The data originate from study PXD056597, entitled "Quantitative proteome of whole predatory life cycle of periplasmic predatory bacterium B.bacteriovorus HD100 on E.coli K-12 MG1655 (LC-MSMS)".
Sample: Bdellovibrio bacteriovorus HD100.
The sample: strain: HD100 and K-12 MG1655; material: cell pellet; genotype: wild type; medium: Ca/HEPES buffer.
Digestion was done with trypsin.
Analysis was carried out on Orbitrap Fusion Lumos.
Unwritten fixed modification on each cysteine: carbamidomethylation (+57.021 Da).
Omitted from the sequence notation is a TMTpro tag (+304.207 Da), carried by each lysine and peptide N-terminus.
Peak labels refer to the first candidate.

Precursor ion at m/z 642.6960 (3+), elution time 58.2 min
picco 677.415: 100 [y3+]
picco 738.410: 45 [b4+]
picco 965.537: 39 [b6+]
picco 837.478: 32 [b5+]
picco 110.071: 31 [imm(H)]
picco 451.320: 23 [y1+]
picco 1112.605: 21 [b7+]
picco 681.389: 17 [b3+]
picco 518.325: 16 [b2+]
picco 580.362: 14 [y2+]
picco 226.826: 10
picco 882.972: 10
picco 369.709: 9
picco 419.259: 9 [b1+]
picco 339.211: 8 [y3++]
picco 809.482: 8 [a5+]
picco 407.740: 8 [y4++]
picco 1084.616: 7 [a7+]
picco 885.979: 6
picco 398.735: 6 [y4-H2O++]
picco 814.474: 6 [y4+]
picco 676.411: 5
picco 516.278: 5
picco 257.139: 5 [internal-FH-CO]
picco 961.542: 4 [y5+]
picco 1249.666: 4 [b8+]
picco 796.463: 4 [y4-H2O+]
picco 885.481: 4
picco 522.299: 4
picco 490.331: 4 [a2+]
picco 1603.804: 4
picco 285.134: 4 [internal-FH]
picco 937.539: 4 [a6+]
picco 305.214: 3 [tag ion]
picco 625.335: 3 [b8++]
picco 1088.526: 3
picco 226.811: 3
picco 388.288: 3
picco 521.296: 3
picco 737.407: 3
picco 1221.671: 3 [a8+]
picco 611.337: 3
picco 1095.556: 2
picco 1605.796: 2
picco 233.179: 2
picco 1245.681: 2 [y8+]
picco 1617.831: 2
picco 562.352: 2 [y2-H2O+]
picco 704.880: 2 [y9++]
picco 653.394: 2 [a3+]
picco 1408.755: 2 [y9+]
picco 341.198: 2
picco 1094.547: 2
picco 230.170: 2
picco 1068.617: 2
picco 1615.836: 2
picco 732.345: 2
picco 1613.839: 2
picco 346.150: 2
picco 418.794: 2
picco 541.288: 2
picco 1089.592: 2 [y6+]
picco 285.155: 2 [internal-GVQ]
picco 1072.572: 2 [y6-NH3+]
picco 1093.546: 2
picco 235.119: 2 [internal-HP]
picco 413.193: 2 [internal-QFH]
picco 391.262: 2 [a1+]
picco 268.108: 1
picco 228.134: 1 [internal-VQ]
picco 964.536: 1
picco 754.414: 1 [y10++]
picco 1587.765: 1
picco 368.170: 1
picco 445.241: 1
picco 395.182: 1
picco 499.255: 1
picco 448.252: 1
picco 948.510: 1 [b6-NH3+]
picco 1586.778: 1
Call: NVYGVQFHPEK
Confidence: confident
Not ruled out: n/a
Mods: only the fixed ones
Formula: C77[13C]14H138N18[15N]4O23
Calculated monoisotopic mass: 1925.0656 Da
Precursor mass error: +0.3 ppm
Share of listed intensity explained: 80%
Source protein: Imidazole glycerol phosphate synthase subunit HisH (hisH, P60597)
Residues: 179-189
Protein's organism: Bdellovibrio bacteriovorus
Order not shown by the fragments: none